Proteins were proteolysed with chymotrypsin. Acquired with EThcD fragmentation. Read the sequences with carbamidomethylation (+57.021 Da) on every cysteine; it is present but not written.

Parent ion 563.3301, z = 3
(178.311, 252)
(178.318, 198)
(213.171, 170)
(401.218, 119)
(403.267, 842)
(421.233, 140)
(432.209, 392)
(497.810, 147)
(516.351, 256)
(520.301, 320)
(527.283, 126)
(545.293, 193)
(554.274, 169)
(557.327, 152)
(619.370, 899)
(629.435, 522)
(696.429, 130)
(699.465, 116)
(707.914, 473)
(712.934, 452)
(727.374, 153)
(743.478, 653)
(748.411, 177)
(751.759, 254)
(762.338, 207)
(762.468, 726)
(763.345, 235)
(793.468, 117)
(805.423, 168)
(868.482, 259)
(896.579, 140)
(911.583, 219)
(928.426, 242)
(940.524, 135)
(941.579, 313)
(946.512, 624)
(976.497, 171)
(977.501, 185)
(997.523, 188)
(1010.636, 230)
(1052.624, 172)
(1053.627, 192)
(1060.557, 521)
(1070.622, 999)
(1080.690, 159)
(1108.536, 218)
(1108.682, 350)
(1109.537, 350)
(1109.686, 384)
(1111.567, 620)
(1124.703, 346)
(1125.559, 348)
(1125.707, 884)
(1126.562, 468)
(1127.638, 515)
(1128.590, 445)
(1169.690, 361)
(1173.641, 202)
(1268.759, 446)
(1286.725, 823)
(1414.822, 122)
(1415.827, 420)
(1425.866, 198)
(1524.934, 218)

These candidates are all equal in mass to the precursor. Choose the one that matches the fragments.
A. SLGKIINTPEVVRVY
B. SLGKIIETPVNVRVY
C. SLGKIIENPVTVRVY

SLGKIINTPEVVRVY, listed as A. Match counts for b, y, c and z ions: 20 for A, 14 for B and 14 for C.

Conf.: 99%
Labelled peaks: 421.233 (z3) | 520.301 (z4) | 619.370 (z5) | 748.411 (z6) | 946.512 (z8) | 1060.557 (z9) | 1173.641 (z10) | 1286.725 (z11) | 1414.822 (z12) | 707.914 (z12(2+)) | 403.267 (c4) | 516.351 (c5) | 629.435 (c6) | 743.478 (c7) | 941.579 (c9) | 1070.622 (c10) | 1169.690 (c11) | 1268.759 (c12) | 712.934 (c13(2+)) | 762.468 (c14(2+)) | 1415.827 (z12+1) | 557.327 (p-18(3+))